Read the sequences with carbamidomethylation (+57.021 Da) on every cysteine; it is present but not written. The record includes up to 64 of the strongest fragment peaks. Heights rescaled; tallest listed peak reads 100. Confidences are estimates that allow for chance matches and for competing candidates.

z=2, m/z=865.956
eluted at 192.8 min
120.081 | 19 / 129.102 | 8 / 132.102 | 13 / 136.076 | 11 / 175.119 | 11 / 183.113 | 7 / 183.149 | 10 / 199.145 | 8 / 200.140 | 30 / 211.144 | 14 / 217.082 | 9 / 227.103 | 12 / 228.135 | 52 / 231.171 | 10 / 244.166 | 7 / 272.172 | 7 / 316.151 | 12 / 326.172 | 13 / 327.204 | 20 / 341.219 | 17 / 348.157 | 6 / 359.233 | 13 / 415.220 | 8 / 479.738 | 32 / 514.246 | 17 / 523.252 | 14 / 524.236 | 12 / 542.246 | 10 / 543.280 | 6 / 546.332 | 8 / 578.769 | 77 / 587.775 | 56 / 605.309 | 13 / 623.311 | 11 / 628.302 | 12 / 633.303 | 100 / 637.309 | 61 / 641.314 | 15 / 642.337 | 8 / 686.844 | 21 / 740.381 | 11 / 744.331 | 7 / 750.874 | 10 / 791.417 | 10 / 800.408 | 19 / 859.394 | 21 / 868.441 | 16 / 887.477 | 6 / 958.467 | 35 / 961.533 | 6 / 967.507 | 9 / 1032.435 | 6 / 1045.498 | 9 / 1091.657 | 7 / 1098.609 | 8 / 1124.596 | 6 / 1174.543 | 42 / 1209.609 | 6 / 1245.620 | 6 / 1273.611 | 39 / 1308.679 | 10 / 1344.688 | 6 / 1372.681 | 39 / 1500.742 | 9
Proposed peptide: M[+15.9949]RESIPEVSEVVQVL
Confidence: 99%
Modifications: oxidation on M1 | Matched intensity: 82% | Bonds covered: 9 of 14 | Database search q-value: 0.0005 | Precursor neutral mass: 1729.897 Da
Annotation: 132.102 y1+ | 231.171 y2+ | 359.233 y3+ | 1098.609 y10+ | 633.303 b5+ | 859.394 b7+ | 958.467 b8+ | 479.738 b8++ | 1045.498 b9+ | 523.252 b9++ | 1174.543 b10+ | 587.775 b10++ | 1273.611 b11+ | 637.309 b11++ | 1372.681 b12+ | 686.844 b12++ | 1500.742 b13+ | 750.874 b13++ | 800.408 b14++ | 341.219 y3-H2O+ | 514.246 b9-H2O++ | 578.769 b10-H2O++ | 1209.609 b11-CH4SO+ | 628.302 b11-H2O++ | 1308.679 b12-CH4SO+ | 605.309 a5+ | 1245.620 a11+ | 1344.688 a12+ | 183.149 int. IP-CO | 199.145 int. VV | 200.140 int. VQ-CO | 211.144 int. IP | 217.082 int. ES | 227.103 int. PE | 228.135 int. VQ | 316.151 int. EVS | 326.172 int. PEV | 327.204 int. VVQ | 415.220 int. VSEV | 542.246 int. PEVSE | 641.314 int. PEVSEV

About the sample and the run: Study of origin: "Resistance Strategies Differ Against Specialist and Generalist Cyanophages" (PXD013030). Experimental condition: organism: Synechococcus; treatment: cyanophage infection. Digested with trypsin. Setup: Q Exactive, HCD.